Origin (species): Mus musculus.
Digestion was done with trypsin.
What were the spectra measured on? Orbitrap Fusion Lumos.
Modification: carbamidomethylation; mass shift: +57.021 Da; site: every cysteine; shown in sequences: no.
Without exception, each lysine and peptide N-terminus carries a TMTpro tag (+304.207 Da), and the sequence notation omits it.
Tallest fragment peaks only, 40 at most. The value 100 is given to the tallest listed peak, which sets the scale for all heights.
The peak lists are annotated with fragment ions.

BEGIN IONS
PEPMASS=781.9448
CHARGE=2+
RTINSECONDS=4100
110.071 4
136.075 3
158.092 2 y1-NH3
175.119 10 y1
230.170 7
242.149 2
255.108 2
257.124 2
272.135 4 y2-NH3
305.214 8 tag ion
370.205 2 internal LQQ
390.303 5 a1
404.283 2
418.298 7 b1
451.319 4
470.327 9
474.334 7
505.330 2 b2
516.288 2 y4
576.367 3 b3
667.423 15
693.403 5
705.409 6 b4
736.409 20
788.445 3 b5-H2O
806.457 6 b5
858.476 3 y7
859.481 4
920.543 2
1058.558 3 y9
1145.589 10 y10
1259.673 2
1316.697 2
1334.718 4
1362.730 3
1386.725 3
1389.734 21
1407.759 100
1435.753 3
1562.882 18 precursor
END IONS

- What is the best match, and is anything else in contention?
  LSAETLQQVNR (prob. 0.99)